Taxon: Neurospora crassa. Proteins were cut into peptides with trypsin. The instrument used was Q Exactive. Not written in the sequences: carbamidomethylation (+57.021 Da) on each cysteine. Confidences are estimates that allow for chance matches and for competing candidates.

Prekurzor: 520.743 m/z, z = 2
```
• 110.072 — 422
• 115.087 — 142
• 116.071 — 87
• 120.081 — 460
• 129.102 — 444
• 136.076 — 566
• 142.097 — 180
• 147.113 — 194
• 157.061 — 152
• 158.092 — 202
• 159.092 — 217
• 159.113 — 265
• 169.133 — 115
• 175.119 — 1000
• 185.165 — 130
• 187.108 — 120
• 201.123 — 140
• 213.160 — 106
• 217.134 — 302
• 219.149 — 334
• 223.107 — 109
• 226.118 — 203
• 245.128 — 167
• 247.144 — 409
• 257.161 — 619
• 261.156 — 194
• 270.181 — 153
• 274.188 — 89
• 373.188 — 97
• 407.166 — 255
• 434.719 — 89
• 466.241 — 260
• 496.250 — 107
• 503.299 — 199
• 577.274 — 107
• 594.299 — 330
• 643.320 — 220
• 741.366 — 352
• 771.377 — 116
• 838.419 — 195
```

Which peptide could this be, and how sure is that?
SDPFQFGSR (0.99)

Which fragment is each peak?
imm. F 120.081
y1-NH3 158.092
y1 175.119
internal-PFQ 373.188
y4 466.241
y5-NH3 577.274
y5 594.299
y6 741.366
y7 838.419

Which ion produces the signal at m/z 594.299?
Ion y5 is the peak at m/z 594.299: the last 5 residues (QFGSR), charge 1+.

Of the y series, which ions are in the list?
y1, y4, y5, y6 and y7.

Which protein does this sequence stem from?
tRNA N(3)-methylcytidine methyltransferase (NCU04647, Q1K6G8), residues 71 to 79.

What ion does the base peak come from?
At m/z 175.119 the ion is y1, which denotes the last residue (R), charge 1+.